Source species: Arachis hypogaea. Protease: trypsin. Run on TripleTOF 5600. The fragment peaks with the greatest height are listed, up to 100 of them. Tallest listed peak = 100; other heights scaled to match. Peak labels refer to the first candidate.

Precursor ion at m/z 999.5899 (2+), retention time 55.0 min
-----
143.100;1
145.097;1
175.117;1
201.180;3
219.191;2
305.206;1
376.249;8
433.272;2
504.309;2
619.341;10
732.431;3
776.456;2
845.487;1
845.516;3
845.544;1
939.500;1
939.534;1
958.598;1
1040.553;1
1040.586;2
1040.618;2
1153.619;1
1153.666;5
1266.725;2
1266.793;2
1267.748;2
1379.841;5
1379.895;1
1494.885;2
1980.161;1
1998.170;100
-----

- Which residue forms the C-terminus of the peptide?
  Arginine [R].

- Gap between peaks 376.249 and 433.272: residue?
  The match is glycine (G): gap 57.023, residue mass 57.021.

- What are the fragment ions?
  y1 = 175.117; y7 = 776.456; y8 = 939.500; y9 = 1040.553; y10 = 1153.619; y11 = 1266.725; b1 = 376.249; b2 = 433.272; b3 = 504.309; b4 = 619.341; b5 = 732.431; b6 = 845.516; b7 = 958.598

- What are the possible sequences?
  [iTRAQ8plex]-AGADIILTYFALQAAR - 0.99

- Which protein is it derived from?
  Delta-aminolevulinic acid dehydratase (Ahy_A07g033747, A0A445CA05), residues 419 to 434; it is shared, with other genes numbering 1.

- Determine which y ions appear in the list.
  y1, y7, y8, y9, y10 and y11.

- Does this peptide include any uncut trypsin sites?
  Missed cleavages: none.

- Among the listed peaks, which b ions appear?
  b1, b2, b3, b4, b5, b6 and b7.